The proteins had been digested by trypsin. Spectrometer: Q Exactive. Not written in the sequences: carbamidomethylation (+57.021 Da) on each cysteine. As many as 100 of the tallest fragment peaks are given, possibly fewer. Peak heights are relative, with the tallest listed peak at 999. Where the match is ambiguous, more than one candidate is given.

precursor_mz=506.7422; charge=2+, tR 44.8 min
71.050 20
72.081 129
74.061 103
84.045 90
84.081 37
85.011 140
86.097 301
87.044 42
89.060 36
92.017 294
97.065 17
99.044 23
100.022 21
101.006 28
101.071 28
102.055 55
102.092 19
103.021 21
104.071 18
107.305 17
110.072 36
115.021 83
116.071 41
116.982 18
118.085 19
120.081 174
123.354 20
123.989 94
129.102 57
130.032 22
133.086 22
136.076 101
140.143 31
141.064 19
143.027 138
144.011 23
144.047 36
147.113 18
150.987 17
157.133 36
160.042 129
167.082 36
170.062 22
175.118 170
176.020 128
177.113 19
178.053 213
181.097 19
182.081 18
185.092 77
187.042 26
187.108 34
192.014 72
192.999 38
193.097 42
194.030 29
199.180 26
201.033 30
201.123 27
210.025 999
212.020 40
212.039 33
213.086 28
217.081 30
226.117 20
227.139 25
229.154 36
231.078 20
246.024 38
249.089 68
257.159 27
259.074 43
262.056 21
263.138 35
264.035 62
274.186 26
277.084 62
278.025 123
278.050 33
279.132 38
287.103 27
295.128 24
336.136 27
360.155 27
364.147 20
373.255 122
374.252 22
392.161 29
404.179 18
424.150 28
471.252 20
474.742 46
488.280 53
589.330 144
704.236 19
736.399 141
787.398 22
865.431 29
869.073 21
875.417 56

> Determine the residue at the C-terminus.
Arginine, written R.

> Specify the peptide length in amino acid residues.
Number of residues: 8.

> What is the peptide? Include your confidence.
M(+15.99)EFTDVVR (0.99)

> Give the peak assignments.
| m/z | ion |
|---|---|
| 72.081 | immonium V |
| 74.061 | immonium T |
| 84.045 | immonium E-H2O |
| 102.055 | immonium E |
| 120.081 | immonium F |
| 175.118 | y1 |
| 213.086 | b2-CH4SO |
| 249.089 | a2 |
| 257.159 | y2-NH3 |
| 259.074 | b2-H2O |
| 274.186 | y2 |
| 277.084 | b2 |
| 360.155 | b3-CH4SO |
| 373.255 | y3 |
| 424.150 | b3 |
| 471.252 | y4-NH3 |
| 474.742 | parent-CH4SO^2 |
| 488.280 | y4 |
| 589.330 | y5 |
| 736.399 | y6 |
| 865.431 | y7 |